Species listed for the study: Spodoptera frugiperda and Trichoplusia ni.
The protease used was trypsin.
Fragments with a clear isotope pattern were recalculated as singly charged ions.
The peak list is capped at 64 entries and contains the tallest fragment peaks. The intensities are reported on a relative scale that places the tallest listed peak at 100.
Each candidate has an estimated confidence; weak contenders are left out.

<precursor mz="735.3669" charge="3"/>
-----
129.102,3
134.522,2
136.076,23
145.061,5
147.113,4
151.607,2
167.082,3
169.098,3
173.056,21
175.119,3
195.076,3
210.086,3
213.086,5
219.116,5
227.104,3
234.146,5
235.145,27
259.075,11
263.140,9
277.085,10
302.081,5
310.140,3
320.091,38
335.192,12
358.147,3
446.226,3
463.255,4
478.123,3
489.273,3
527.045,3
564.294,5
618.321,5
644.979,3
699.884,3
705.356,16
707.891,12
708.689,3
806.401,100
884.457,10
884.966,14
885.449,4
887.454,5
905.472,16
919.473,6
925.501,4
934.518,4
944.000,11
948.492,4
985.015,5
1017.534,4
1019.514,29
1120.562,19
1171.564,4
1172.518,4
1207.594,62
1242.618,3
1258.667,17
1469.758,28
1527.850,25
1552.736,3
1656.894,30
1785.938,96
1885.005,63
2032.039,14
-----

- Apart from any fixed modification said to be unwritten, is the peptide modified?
  Yes (carbamylation on the N-terminus and oxidation on M2).

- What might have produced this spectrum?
  * (carb)-EM(ox)VEELRPEIINQTQTSK: strong

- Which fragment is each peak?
  147.11 -> y1 +K; 234.15 -> y2 +S; 335.19 -> y3 +T; 463.26 -> y4 +Q; 564.29 -> y5 +T; 806.40 -> y7 +NQ; 1258.67 -> y11; 707.89 -> y12++ +R; 1527.85 -> y13 +L; 1656.89 -> y14 +E; 1785.94 -> y15 +E; 1885.01 -> y16 +V; 2032.04 -> y17 +M(ox); 173.06 -> b1 +(carb)-E; 320.09 -> b2 +M(ox); 1172.52 -> b9; 129.10 -> y1-H2O; 446.23 -> y4-NH3; 884.46 -> y15-H2O++; 884.97 -> y15-NH3++; 302.08 -> b2-H2O; 145.06 -> a1; 227.10 -> int(PE)

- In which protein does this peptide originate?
  Small ribosomal subunit protein RACK1 (LOC118272196, A0A2H1WAA4, Spodoptera frugiperda), residues 265 to 282.

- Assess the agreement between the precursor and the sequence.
  Theory gives m/z 735.3670; the error is then -0.1 ppm.

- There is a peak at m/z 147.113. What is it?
  The peak at m/z 147.113 belongs to y1, i.e. the last residue (K), charge 1+.

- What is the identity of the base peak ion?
  mz=806.401; ion=y7; description=the last 7 residues (NQTQTSK), charge 1+